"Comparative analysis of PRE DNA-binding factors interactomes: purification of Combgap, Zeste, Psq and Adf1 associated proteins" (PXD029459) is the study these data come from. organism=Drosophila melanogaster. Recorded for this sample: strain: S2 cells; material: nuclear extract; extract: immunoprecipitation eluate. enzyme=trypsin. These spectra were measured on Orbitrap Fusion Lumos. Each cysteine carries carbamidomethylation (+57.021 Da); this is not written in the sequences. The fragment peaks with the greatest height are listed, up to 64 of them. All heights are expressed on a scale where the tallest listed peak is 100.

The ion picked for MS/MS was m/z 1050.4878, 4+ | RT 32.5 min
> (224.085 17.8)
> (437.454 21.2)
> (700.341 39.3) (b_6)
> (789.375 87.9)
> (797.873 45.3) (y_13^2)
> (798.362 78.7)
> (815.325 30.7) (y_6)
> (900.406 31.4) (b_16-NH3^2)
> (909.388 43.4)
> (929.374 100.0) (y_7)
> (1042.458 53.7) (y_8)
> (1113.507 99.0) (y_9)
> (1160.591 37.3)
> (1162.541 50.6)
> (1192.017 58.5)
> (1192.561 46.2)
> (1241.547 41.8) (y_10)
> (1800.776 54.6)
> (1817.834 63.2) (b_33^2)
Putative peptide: QASHLYPTATSQQQQM(ox)PPPQSPANPQQQALNSYNEM(ox)R
Certainty: 60%
Measured neutral mass: 4197.922 Da